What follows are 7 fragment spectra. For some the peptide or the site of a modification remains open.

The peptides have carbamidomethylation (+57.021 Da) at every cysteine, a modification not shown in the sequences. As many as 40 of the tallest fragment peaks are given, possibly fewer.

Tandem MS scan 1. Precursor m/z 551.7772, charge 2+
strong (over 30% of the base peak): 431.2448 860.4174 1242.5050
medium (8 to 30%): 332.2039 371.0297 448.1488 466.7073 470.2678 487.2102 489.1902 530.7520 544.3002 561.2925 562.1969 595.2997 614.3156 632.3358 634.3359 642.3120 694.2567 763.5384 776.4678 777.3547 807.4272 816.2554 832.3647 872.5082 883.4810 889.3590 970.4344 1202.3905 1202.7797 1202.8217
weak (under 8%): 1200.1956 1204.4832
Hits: not identified

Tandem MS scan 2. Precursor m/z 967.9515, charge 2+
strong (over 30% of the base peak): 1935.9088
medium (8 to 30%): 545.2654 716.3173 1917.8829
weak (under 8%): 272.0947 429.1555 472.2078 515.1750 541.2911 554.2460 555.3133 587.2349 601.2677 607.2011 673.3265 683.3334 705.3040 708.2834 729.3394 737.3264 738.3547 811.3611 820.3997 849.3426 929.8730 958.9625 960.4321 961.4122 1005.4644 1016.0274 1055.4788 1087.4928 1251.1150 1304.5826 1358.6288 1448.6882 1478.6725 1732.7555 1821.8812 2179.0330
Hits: not identified

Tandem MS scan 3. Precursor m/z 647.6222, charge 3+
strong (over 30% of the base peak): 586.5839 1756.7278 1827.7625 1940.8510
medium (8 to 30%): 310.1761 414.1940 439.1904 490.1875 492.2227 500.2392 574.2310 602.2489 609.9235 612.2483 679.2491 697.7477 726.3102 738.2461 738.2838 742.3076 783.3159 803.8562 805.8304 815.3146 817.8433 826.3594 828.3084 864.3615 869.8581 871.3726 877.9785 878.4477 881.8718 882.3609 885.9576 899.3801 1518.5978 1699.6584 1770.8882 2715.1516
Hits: unassigned

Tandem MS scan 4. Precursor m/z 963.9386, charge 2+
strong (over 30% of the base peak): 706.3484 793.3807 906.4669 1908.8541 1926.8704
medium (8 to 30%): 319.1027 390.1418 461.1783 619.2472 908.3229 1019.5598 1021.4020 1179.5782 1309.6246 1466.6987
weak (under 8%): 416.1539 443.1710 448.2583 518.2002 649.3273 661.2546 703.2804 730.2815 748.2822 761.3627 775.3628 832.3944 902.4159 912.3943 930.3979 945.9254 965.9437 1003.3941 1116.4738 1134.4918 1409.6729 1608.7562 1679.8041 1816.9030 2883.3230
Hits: no peptide assigned

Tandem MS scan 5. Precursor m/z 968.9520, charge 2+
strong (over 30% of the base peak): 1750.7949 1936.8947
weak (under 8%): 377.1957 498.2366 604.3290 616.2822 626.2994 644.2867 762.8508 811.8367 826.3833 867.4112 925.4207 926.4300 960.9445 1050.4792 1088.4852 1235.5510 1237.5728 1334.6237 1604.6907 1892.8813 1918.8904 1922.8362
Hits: no confident match

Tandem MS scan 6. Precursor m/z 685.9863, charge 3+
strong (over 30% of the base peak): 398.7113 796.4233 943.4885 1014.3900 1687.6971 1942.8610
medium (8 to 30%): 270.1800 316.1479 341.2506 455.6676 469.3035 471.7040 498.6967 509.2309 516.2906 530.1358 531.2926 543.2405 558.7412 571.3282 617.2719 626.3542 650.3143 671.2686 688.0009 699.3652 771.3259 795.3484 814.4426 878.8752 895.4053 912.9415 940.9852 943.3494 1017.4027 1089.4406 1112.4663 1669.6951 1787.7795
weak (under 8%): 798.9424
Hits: unknown

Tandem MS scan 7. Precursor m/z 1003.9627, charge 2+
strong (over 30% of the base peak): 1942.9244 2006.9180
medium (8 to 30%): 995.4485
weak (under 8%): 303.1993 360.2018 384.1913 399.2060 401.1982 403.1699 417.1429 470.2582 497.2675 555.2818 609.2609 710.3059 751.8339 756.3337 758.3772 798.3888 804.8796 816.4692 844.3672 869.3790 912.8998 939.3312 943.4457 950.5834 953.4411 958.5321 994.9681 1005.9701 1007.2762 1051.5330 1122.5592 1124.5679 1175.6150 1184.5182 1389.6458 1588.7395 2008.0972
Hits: {"IASEM(+15.99)AHEAVELTSSEMR": "90%"}
PTMs: oxidation on M5
Intensity explained: 13%
Cleavages seen: 6 of 17
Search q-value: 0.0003
What each peak is:
parent-NH3^2	995.4485
y5	609.2609
b4	401.1982
b11	1184.5182
y6	710.3059
y14-H2O	1588.7395
b7	756.3337
y10	1122.5592
parent-H2O^2	994.9681

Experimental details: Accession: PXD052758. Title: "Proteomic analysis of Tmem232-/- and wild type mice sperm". Source organism: Mus musculus. Protease: trypsin. The measurements were made on timsTOF Pro. Charge deconvolution was applied to those fragments whose charge was readable.